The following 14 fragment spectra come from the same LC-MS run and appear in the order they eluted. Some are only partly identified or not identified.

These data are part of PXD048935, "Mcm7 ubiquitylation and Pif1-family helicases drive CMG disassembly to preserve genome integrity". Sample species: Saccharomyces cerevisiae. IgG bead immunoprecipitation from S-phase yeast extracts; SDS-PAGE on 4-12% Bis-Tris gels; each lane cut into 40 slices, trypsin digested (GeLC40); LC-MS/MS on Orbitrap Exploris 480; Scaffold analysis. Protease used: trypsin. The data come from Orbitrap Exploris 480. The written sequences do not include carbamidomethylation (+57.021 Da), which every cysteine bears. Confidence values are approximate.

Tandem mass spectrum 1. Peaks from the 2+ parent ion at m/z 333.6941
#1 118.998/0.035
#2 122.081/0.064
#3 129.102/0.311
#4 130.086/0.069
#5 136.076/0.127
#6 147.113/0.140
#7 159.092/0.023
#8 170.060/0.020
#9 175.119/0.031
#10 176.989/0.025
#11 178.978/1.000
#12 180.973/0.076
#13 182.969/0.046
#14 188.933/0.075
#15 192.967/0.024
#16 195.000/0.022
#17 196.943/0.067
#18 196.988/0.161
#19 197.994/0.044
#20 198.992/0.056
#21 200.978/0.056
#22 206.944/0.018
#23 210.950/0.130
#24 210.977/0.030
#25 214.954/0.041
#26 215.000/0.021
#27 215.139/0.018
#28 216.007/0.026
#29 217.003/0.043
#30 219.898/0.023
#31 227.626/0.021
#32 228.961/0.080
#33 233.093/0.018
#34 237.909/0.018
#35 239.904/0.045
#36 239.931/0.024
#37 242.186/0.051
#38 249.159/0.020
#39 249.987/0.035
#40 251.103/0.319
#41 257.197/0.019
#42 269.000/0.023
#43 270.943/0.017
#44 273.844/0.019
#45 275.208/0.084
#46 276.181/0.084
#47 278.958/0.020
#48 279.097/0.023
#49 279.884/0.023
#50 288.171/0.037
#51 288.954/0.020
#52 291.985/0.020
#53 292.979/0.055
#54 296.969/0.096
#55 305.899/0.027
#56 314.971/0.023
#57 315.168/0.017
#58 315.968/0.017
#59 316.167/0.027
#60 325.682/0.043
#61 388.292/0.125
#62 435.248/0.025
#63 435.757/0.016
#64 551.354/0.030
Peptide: none found

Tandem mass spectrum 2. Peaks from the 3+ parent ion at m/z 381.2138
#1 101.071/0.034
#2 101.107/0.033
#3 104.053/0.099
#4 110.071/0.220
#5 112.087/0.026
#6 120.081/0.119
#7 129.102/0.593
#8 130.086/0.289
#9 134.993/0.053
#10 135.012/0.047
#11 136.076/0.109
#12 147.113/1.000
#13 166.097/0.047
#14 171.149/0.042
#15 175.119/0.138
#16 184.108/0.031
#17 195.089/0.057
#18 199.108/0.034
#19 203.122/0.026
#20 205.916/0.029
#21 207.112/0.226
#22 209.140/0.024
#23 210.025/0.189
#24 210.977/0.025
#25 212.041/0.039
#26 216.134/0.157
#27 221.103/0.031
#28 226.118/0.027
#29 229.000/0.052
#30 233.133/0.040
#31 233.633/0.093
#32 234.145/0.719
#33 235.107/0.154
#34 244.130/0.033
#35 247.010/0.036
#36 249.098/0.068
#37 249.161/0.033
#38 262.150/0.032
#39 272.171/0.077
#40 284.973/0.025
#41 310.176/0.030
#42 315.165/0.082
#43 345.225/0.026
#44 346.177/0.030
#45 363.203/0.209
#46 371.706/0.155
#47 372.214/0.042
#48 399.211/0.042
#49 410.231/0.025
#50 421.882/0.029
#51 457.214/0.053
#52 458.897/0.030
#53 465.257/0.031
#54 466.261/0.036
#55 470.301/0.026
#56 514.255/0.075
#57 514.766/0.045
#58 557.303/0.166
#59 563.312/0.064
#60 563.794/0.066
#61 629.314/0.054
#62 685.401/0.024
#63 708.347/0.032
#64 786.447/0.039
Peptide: LNQTKPDAVR (possible)
Annotation: 175.119 = y1, 345.225 = y3, 557.303 = y5, 685.401 = y6, 786.447 = y7, 399.211 = b7^2+, 101.071 = immonium Q, 101.107 = immonium K, 112.087 = immonium R-NH3

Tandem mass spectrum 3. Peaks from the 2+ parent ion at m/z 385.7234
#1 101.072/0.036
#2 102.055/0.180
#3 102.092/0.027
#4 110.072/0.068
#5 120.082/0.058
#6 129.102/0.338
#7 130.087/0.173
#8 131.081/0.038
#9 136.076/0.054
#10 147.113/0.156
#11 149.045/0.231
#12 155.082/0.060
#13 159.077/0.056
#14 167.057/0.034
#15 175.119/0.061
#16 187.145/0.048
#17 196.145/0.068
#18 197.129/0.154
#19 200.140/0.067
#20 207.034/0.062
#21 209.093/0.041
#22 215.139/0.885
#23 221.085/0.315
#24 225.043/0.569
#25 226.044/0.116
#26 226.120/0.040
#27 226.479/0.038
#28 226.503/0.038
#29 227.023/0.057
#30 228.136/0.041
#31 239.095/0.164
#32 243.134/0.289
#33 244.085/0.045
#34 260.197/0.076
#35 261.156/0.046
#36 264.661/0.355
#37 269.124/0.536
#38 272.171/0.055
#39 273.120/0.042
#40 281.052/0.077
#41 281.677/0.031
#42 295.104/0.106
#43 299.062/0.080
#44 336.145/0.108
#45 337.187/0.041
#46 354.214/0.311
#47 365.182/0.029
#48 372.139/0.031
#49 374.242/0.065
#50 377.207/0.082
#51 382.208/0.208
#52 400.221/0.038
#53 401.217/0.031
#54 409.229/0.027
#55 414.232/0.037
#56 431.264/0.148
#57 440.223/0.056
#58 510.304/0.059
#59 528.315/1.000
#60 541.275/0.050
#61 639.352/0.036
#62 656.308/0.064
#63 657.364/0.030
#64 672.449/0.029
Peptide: LEPGNIK (confident)
Annotation: 147.113 = y1, 260.197 = y2, 374.242 = y3, 431.264 = y4, 528.315 = y5, 264.661 = y5^2+, 657.364 = y6, 243.134 = b2, 129.102 = y1-H2O, 130.087 = y1-NH3, 414.232 = y4-NH3, 639.352 = y6-H2O, 215.139 = a2, 377.207 = p-NH3^2+, 269.124 = internal-PGN, 382.208 = internal-PGNI, 102.055 = immonium E

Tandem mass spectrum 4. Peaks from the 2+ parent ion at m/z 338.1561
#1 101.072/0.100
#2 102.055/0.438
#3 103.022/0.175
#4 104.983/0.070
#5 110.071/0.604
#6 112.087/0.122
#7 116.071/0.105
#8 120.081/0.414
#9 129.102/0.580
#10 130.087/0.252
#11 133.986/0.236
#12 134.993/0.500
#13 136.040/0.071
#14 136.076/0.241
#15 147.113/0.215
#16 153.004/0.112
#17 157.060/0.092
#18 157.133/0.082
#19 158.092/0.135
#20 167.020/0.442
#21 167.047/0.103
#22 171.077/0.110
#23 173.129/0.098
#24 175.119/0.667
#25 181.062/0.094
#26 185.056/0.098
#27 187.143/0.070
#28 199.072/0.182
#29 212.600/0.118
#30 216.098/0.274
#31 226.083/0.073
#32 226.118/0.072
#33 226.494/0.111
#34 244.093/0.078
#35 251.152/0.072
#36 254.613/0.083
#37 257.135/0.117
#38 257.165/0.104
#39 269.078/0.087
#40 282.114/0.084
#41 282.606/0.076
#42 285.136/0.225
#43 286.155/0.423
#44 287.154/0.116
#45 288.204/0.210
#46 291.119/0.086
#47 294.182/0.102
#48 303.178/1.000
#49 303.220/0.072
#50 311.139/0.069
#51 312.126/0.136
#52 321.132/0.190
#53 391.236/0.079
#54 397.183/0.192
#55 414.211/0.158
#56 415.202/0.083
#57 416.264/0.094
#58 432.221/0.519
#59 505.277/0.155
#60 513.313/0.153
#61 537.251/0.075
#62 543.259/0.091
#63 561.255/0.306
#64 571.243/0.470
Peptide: none found

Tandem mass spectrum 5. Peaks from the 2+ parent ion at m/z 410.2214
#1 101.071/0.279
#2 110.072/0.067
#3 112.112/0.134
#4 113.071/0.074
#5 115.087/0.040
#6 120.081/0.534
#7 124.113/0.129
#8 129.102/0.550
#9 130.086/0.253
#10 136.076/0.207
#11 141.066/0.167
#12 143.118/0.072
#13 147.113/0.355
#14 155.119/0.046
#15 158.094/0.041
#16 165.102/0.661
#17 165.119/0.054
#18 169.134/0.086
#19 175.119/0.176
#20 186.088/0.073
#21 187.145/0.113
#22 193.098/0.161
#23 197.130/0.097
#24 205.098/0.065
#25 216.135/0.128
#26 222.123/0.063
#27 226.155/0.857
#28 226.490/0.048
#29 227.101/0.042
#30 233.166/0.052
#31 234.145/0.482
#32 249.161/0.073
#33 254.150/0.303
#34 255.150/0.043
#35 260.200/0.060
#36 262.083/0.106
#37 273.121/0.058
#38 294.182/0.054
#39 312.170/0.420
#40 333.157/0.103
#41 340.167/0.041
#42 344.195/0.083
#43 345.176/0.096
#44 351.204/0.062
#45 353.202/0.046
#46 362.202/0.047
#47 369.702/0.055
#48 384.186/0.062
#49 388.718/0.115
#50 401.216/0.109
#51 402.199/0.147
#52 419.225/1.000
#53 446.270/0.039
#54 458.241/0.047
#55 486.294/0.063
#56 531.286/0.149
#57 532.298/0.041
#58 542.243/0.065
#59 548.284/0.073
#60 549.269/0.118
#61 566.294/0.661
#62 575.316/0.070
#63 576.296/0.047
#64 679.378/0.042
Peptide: AKNSGQSK (possible)
Annotation: 147.113 = y1, 234.145 = y2, 362.202 = y3, 419.225 = y4, 401.216 = b4, 458.241 = b5, 129.102 = y1-H2O, 130.086 = y1-NH3, 216.135 = y2-H2O, 344.195 = y3-H2O, 345.176 = y3-NH3, 402.199 = y4-NH3, 384.186 = b4-NH3, 273.121 = internal-SGQ, 101.071 = immonium Q

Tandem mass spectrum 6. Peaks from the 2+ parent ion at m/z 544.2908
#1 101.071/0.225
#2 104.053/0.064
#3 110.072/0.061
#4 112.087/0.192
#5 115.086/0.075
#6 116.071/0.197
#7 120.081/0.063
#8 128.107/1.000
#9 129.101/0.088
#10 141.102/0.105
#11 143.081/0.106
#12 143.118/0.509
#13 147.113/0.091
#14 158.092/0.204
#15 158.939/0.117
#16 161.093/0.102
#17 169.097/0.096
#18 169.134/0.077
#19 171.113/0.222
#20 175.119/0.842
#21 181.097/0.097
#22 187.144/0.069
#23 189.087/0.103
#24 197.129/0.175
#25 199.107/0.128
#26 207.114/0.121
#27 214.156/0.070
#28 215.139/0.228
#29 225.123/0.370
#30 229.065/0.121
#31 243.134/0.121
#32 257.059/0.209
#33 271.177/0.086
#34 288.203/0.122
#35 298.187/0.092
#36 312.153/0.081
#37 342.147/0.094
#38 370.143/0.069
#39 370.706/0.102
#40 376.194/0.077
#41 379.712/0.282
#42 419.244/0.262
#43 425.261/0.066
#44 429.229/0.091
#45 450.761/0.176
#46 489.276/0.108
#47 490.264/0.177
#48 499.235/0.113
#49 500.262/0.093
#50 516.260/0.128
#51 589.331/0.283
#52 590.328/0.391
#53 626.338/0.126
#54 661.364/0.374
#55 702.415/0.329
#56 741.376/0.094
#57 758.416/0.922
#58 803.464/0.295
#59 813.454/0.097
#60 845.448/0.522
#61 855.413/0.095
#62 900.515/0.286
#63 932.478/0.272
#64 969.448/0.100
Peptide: unassigned

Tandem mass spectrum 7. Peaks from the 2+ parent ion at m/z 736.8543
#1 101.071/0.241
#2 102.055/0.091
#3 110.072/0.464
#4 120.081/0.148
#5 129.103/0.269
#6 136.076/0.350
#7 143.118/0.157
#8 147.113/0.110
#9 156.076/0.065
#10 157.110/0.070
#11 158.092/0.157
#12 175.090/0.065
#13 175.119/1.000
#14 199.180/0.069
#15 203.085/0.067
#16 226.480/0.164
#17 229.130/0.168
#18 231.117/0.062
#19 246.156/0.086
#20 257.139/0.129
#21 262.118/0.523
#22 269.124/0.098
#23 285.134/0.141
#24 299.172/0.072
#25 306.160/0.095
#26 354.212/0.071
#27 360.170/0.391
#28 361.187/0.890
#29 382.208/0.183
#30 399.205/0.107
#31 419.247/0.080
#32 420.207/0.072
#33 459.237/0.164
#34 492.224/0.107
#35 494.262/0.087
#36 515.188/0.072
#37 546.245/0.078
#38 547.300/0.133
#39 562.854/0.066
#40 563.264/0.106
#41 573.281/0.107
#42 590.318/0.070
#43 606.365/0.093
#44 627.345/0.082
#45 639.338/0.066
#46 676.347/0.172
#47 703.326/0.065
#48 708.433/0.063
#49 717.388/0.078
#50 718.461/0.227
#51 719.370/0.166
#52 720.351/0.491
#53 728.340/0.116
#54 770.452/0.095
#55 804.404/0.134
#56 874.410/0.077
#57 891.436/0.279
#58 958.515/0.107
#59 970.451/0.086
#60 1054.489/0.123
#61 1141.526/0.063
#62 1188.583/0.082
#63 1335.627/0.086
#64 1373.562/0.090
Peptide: HFDDPNTIISGEK (likely)
Annotation: 147.113 = y1, 420.207 = y4, 958.515 = y9, 1188.583 = y11, 1335.627 = y12, 285.134 = b2, 515.188 = b4, 129.103 = y1-H2O, 257.139 = a2, 728.340 = p-NH3^2+, 102.055 = immonium E, 110.072 = immonium H, 120.081 = immonium F

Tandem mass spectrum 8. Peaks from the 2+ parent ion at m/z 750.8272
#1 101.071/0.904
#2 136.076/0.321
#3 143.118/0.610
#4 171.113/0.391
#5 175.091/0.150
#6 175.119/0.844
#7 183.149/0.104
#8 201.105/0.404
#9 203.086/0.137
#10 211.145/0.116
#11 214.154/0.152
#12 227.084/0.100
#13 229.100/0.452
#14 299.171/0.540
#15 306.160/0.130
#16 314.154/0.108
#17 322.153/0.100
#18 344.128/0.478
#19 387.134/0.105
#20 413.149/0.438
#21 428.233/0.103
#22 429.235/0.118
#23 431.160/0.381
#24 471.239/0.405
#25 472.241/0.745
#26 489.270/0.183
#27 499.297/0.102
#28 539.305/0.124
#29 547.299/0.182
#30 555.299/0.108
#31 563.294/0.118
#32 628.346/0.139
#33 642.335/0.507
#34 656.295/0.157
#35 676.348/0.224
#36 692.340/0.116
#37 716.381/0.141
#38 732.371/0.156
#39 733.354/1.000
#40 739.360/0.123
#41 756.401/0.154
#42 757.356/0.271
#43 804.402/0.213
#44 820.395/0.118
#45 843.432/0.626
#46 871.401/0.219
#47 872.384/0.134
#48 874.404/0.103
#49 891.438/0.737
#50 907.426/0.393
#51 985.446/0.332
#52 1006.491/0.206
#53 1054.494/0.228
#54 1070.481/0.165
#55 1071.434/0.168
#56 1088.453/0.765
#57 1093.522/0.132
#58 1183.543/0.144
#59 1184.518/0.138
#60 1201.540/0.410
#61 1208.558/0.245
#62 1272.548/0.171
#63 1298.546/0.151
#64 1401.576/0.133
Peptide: unidentified

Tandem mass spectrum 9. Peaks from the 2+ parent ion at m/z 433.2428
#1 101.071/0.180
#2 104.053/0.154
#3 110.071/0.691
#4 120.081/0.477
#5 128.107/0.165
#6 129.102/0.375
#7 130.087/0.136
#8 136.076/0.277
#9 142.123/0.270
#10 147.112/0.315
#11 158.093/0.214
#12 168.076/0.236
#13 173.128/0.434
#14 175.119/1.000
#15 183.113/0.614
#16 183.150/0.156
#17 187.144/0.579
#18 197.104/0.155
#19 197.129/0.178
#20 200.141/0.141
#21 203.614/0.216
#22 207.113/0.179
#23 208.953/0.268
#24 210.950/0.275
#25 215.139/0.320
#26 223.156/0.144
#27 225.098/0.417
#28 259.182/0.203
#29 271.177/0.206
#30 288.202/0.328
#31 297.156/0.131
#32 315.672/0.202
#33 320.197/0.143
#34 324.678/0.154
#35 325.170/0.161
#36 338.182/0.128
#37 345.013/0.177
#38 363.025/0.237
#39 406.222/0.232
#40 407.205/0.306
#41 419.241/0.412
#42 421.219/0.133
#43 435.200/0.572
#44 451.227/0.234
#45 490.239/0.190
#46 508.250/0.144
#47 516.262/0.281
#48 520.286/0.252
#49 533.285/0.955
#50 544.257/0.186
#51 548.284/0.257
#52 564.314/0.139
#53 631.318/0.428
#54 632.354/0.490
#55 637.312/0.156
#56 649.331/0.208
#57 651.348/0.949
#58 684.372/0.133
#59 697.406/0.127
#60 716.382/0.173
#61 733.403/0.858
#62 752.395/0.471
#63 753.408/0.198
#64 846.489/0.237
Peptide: LTSIFER (probable)
Annotation: 175.119 = y1, 451.227 = y3, 564.314 = y4, 651.348 = y5, 752.395 = y6, 215.139 = b2, 158.093 = y1-NH3, 197.129 = b2-H2O, 187.144 = a2, 120.081 = immonium F

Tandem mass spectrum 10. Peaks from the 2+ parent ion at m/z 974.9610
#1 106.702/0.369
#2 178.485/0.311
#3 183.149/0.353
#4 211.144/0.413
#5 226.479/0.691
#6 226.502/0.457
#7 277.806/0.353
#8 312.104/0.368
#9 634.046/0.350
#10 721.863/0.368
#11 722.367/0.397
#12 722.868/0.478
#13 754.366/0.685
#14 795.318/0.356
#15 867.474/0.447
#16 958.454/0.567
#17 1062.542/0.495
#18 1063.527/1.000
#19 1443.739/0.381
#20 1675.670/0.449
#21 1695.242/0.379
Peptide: no confident match

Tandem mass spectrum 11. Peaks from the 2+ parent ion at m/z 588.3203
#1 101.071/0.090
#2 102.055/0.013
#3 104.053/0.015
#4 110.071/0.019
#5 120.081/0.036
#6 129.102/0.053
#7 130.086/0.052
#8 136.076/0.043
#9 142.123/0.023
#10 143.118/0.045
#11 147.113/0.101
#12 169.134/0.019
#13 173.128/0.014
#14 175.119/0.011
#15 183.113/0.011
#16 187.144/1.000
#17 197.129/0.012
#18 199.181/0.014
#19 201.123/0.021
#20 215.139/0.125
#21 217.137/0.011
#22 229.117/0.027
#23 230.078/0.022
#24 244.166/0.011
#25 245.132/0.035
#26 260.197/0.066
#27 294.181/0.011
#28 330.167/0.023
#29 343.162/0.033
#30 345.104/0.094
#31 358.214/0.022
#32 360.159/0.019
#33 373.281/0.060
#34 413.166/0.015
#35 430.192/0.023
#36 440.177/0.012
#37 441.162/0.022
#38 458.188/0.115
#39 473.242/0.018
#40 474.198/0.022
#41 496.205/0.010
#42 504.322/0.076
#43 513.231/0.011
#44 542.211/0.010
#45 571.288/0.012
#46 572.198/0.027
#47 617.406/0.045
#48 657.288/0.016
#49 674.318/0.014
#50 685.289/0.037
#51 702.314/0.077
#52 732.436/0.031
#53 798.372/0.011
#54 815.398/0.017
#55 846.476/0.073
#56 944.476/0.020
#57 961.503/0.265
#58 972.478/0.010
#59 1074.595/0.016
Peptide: no reliable match

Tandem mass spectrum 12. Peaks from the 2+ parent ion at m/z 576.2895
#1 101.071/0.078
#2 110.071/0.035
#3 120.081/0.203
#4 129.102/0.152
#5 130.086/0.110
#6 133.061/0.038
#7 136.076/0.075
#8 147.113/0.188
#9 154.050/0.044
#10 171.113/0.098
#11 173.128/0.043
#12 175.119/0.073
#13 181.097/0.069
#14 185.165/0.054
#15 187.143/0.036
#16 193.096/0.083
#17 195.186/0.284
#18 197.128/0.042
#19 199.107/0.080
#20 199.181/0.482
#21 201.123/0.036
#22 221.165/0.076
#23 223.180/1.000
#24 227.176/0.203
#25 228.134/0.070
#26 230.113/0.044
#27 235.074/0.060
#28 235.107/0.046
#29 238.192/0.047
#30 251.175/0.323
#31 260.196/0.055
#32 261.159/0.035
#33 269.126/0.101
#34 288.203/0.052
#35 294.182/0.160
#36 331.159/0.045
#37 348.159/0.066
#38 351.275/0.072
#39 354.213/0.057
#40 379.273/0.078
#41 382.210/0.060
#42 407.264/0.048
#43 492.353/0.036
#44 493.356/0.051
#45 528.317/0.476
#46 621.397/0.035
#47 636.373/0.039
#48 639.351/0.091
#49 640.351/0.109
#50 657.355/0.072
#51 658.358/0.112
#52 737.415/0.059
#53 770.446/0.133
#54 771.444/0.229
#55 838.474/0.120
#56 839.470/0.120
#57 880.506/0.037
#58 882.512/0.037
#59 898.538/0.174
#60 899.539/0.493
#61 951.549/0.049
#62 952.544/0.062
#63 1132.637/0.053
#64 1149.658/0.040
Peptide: no peptide assigned
Part of the spectrum fits: LILSM(ox)PTLTTTQIFK (3+), giving 147.113 = y1, 227.176 = b2, 294.182 = y2, 407.264 = y3, 636.373 = y5, 737.415 = y6, 951.549 = y8, 1149.658 = y10

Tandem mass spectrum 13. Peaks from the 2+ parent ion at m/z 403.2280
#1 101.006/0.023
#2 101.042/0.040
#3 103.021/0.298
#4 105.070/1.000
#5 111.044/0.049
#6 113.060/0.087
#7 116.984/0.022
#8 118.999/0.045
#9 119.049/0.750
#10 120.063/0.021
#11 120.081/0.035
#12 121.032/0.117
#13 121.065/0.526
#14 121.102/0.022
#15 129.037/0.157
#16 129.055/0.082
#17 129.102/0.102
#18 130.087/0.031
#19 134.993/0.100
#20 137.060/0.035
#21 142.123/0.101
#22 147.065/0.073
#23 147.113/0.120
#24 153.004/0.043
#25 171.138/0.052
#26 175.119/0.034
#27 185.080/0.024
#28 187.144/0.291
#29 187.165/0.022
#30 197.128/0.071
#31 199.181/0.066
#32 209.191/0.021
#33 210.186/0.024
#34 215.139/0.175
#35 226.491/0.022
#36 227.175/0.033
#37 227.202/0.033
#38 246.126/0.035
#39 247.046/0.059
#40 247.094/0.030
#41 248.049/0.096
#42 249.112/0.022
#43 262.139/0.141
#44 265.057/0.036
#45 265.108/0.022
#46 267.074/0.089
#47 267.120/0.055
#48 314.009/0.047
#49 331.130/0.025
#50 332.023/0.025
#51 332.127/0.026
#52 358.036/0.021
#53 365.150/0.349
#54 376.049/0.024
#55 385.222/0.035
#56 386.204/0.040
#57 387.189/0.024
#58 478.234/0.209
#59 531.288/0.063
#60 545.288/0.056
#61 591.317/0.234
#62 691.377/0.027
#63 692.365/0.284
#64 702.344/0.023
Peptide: unassigned

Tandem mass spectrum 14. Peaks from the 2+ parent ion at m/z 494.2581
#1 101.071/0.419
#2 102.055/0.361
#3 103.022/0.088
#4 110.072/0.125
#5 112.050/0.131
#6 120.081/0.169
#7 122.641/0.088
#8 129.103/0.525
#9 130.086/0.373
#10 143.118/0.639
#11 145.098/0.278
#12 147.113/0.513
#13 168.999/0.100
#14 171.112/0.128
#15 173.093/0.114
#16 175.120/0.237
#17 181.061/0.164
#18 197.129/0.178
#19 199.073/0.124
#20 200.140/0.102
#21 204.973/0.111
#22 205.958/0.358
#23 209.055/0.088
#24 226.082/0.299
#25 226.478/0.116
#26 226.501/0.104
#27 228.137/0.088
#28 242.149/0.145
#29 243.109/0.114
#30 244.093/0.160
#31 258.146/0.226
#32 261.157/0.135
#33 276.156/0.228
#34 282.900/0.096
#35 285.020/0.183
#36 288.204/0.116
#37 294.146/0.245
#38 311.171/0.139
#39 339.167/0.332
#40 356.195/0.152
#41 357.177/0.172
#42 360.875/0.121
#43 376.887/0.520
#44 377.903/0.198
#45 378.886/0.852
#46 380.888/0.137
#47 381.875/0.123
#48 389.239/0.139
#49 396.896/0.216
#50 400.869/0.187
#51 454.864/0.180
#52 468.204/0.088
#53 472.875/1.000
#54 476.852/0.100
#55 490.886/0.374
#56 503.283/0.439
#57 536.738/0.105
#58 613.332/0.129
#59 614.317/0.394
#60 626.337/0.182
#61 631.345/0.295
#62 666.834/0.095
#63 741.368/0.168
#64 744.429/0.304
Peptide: ENLQNLEK (probable)
Annotation: 147.113 = y1, 276.156 = y2, 389.239 = y3, 503.283 = y4, 631.345 = y5, 744.429 = y6, 244.093 = b2, 357.177 = b3, 129.103 = y1-H2O, 130.086 = y1-NH3, 258.146 = y2-H2O, 613.332 = y5-H2O, 614.317 = y5-NH3, 226.082 = b2-H2O, 339.167 = b3-H2O, 468.204 = b4-NH3, 102.055 = a1, 356.195 = internal-NLQ, 101.071 = immonium Q